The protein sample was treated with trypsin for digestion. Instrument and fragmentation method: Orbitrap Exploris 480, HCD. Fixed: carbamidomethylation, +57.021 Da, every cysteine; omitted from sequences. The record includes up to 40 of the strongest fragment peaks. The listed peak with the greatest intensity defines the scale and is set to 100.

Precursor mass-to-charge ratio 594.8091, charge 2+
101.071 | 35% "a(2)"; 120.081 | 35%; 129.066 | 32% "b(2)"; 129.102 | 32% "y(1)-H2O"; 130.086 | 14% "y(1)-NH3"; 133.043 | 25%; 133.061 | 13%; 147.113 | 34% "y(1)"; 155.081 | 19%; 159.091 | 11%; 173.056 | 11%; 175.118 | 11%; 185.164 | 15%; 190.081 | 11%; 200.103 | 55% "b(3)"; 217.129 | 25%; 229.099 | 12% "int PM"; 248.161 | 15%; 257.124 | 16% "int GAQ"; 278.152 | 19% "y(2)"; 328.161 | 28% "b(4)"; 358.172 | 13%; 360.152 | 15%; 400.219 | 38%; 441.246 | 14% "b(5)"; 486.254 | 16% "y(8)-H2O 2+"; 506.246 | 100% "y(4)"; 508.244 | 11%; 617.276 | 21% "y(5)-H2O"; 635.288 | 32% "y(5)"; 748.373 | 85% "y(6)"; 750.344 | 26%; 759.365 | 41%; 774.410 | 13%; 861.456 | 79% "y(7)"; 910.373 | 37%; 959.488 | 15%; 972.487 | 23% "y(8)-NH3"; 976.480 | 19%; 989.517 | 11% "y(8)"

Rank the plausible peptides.
AGAQLLEPMMK
Estimated probability: 0.99

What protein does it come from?
Elongation factor G (fusA, Q1MIE4, Rhizobium johnstonii), residues 601 to 611 (not unique: other genes encoding it, 1).

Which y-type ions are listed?
y1, y2, y4, y5, y6, y7 and y8.

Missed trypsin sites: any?
No, none.

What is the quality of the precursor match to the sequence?
The deviation from the calculated m/z of 594.8094 is -0.5 ppm.